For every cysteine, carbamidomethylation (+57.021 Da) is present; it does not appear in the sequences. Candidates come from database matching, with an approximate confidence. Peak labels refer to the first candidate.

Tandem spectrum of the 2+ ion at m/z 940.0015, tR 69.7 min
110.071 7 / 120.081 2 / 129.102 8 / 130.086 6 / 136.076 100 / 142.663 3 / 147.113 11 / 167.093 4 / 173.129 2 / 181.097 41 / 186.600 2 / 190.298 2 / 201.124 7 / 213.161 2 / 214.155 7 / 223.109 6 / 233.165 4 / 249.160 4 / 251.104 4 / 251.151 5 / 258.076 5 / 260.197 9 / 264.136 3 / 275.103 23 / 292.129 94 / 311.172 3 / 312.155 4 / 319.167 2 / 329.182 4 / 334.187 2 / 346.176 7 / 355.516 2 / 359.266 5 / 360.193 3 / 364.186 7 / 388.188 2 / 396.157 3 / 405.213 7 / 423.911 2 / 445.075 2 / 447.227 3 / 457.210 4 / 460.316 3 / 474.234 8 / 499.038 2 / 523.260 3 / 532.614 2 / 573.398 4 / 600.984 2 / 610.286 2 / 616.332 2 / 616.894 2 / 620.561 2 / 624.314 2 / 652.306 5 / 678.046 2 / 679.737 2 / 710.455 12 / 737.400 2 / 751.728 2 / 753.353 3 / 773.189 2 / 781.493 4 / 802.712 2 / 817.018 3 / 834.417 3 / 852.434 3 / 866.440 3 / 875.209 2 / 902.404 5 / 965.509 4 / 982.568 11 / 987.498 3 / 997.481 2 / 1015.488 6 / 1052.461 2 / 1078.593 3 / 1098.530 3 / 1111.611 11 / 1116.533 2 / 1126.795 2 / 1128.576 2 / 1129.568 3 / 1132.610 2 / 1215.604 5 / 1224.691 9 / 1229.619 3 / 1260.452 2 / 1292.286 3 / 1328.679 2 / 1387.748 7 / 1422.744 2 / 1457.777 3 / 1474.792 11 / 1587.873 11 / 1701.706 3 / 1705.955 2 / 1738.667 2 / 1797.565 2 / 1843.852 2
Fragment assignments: 147.113 = y1 +K | 260.197 = y2 +L | 359.266 = y3 +V | 460.316 = y4 +T | 573.398 = y5 +L | 710.455 = y6 +H | 781.493 = y7 +A | 982.568 = y9 +NS | 1111.611 = y10 +E | 1224.691 = y11 +L | 1387.748 = y12 +Y | 1474.792 = y13 +S | 1587.873 = y14 +I | 292.129 = b2 +YQ | 405.213 = b3 +I | 129.102 = y1-H2O | 130.086 = y1-NH3 | 275.103 = b2-NH3 | 388.188 = b3-NH3 | 474.234 = b4-H2O | 264.136 = a2 | 173.129 = int. IS-CO | 201.124 = int. IS | 213.161 = int. VL | 223.109 = int. SY-CO | 251.104 = int. SY | 251.151 = int. HL | 311.172 = int. QIS-H2O | 329.182 = int. QIS | 346.176 = int. ISY-H2O | 364.186 = int. ISY | 110.071 = imm H | 136.076 = imm Y
Best hit: YQISYLENSAHLTVLK (prob. 99%)
Modifications: none; Molecular formula: C86H135N21O26; Share of listed intensity explained: 65%; Bonds covered: 13 of 15; Organism: Homo sapiens; Neutral mass: 1877.988 Da

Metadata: The sample is from Homo sapiens. Recorded for this sample: clinical group: histologically normal; time: adult; material: heart; extract: basic reversed-phase peptide fractionation; method: basic reversed-phase fractionation, LTQ Orbitrap Elite; fraction: 20. The proteins underwent trypsin digestion. Precursors were fragmented using HCD.